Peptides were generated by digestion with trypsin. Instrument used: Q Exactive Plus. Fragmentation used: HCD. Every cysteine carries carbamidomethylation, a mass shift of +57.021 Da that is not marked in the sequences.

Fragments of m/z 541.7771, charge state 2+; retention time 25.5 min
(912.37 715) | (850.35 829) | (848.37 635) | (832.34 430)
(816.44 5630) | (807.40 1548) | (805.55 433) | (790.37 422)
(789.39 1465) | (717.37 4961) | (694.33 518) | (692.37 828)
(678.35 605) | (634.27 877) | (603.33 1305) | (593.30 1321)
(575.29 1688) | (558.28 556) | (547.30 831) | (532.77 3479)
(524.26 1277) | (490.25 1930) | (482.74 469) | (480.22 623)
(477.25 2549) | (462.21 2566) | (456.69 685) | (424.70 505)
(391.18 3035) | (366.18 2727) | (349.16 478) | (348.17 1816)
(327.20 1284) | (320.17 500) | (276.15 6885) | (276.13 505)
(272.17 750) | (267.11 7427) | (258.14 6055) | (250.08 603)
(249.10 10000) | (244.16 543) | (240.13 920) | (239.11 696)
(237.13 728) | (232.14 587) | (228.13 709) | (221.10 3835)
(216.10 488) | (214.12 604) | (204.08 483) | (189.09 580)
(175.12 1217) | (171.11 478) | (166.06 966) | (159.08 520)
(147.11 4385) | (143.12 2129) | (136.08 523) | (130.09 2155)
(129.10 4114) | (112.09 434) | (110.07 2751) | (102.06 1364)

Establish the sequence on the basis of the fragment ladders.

The precursor appears at m/z 541.7771 with charge 2+; its neutral mass is 1081.540 Da.

Here is the y series, read from the C-terminus and starting from water plus a proton (19.018):
y1 147.11: +128.09 = K
y2 276.15: +129.04 = E
y3 391.18: +115.03 = D
y4 490.25: +99.07 = V
y5 603.33: +113.08 = L/I
y6 717.37: +114.04 = N
y7 816.44: +99.07 = V
Gap between the last y ion and the whole peptide (MH+): 266.11 = a gap, perhaps E + H

b ions: N-terminus first, starting mass one proton (1.007):
b2 267.11: +266.10 = a gap, perhaps E + H
b3 366.18: +99.07 = V
b4 480.22: +114.04 = N
b5 593.30: +113.08 = L/I
b6 692.37: +99.07 = V
b7 807.40: +115.03 = D
Gap from the last b ion to MH+ - H2O: 257.14 = a gap, perhaps A + W, or E + K, or R + T

Sequence with mass gaps: [gap 266.10]VNLVDEK. Leu and Ile weigh the same, so both are written L.

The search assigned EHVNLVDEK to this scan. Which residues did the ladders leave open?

Gap 266.10 -> EH (266.102)
Its calculated mass is 1081.540 Da, and the precursor gives 1081.540.

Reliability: 0.99
Interpreted peaks: a1 at 102.06 | imm H at 110.07 | y1-H2O at 129.10 | y1-NH3 at 130.09 | y1 at 147.11 | VN internal at 214.12 | NL internal at 228.13 | HV internal at 237.13 | a2 at 239.11 | b2-H2O at 249.10 | y2-H2O at 258.14 | b2 at 267.11 | y2 at 276.15 | VNL internal at 327.20 | b3-H2O at 348.17 | b3 at 366.18 | y3 at 391.18 | b4-H2O at 462.21 | y8++ at 477.25 | b4 at 480.22 | y4 at 490.25 | p-H2O++ at 532.77 | b5-H2O at 575.29 | b5 at 593.30 | y5 at 603.33 | b6 at 692.37 | y6 at 717.37 | b7-H2O at 789.39 | b7-NH3 at 790.37 | b7 at 807.40 | y7 at 816.44